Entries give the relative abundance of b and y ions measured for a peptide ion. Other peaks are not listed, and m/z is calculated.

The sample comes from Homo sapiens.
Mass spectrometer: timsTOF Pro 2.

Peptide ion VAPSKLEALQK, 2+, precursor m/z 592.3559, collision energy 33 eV
275.171	280	y2
355.198	115	b4
388.255	77	y3
459.293	227	y4
588.335	334	y5
596.377	150	b6
701.419	280	y6
725.419	188	b7
796.456	42	b8
829.514	234	y7
909.540	238	b9
916.546	392	y8
1013.599	999	y9
1037.599	238	b10
1084.636	215	y10

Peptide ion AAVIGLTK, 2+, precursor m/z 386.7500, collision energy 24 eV
242.150	157	b3
248.160	175	y2
361.245	229	y3
412.255	57	b5
418.266	683	y4
531.350	759	y5
630.419	999	y6
701.456	462	y7

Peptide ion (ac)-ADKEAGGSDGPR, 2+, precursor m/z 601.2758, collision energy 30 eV
329.193	571	y3
486.219	241	b4
557.257	464	b5
645.295	401	y7
716.332	321	y8
758.332	357	b8
845.375	999	y9
873.358	419	b9
973.470	223	y10

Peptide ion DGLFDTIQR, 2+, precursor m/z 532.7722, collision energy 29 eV
286.140	313	b3
303.178	169	y2
416.262	73	y3
433.208	133	b4
517.309	289	y4
548.235	147	b5
632.336	607	y5
649.283	90	b6
762.367	131	b7
779.405	999	y6
892.489	193	y7
949.510	76	y8

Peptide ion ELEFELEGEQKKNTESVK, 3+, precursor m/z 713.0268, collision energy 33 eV
243.134	67	b2
372.177	156	b3
403.224	99	y7²⁺
519.245	112	b4
531.301	236	y9²⁺
563.304	140	y5
624.333	161	y11²⁺
648.288	65	b5
677.346	164	y6
688.854	215	y12²⁺
745.396	680	y13²⁺
761.372	54	b6
805.441	182	y7
809.918	337	y14²⁺
883.452	213	y15²⁺
890.414	78	b7
933.536	67	y8
947.973	999	y16²⁺
1061.595	83	y9
1247.659	104	y11

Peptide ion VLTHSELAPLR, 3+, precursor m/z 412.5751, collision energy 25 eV
288.203	361	y2
334.174	343	b6²⁺
385.256	999	y3
393.229	214	y7²⁺
451.266	219	b4
456.293	500	y4
461.759	419	y8²⁺
512.283	468	y9²⁺
538.298	45	b5
568.825	870	y10²⁺
569.377	433	y5
667.341	508	b6
698.420	531	y6
780.425	205	b7
785.452	539	y7
851.462	192	b8
922.510	143	y8

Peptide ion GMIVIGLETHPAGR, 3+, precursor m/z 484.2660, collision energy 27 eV
302.153	279	b3
400.230	244	y4
401.222	99	b4
469.246	999	y9²⁺
514.306	317	b5
525.788	472	y10²⁺
526.284	176	b10²⁺
575.322	193	y11²⁺
638.840	296	b13²⁺
937.485	390	y9

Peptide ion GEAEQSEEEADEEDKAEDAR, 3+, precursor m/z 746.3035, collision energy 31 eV
467.217	477	y8²⁺
490.226	286	y4
561.263	267	y5
602.242	159	b6
689.292	293	y12²⁺
753.813	656	y13²⁺
804.385	178	y7
860.327	146	b8
861.850	999	y15²⁺
925.880	465	y16²⁺
990.401	312	y17²⁺
1025.920	598	y18²⁺

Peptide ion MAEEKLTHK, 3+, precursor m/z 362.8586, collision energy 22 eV
249.655	351	y4²⁺
284.172	529	y2
313.703	470	y5²⁺
332.127	386	b3
378.224	376	y6²⁺
385.219	282	y3
442.745	361	y7²⁺
461.170	163	b4
478.264	999	y8²⁺
498.303	287	y4
589.265	361	b5
626.398	218	y5
702.349	134	b6
755.441	237	y6
884.484	203	y7

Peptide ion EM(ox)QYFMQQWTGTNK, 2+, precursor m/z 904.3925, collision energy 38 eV
261.156	378	y2
277.085	170	b2
362.203	253	y3
405.144	94	b3
419.225	510	y4
520.273	999	y5
568.207	212	b4
706.352	756	y6
715.276	354	b5
834.410	520	y7
846.316	295	b6
962.469	333	y8
974.375	187	b7
1093.510	274	y9
1102.433	139	b8
1240.578	281	y10
1288.513	139	b9
1389.560	73	b10
1403.641	35	y11
1531.700	170	y12

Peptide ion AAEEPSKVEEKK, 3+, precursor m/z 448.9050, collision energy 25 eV
401.167	178	b4
472.774	999	y8²⁺
533.293	643	y4
537.295	671	y9²⁺
601.817	794	y10²⁺
632.361	465	y5
713.346	171	b7
760.456	363	y6
847.488	150	y7
944.541	335	y8

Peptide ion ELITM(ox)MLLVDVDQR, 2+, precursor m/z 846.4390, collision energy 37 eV
243.134	548	b2
303.178	735	y2
418.204	460	y3
457.266	881	b4
517.273	842	y4
604.301	735	b5
632.300	676	y5
731.368	598	y6
735.342	529	b6
844.452	304	y7
848.426	147	b7
957.536	999	y8
961.510	274	b8
1060.578	696	b9
1088.577	480	y9
1175.605	598	b10
1235.612	98	y10
1336.660	225	y11